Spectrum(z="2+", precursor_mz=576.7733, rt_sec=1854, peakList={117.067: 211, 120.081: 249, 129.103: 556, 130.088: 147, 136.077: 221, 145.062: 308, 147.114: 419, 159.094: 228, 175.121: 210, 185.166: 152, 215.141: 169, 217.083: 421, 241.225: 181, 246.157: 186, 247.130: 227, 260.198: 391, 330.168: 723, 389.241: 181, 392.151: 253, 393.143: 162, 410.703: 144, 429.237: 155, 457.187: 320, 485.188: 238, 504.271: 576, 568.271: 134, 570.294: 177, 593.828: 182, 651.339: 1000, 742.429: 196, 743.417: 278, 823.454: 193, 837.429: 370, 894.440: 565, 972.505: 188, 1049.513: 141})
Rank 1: SGNGWFDELK (99%)
Formula: C52H73N13O17
Precursor mass error: +6.3 ppm
Backbone bonds with an ion: 8 of 9
Measured neutral mass: 1151.532 Da
Residues whose order the peaks leave open: S1-G2
Annotation: 117.067: a2+, 120.081: imm. F, 129.103: y1-H2O+, 130.088: y1-NH3+, 145.062: b2+, 147.114: y1+, 159.094: imm. W, 260.198: y2+, 389.241: y3+, 392.151: internal FDE, 410.703: y6-NH3++, 485.188: b5-NH3+, 504.271: y4+, 651.339: y5+, 837.429: y6+, 894.440: y7+

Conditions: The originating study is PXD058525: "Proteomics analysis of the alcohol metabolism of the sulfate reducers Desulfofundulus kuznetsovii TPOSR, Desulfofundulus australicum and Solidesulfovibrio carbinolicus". The sample: material: cells; genotype: wild type; treatment: electron donor: ethanol; dose: 20 mM; medium: sulfate basal medium with cobalt and vitamin B12; time: mid-exponential phase. Proteins were digested with trypsin. MS/MS on Orbitrap Exploris 480, fragmentation by HCD.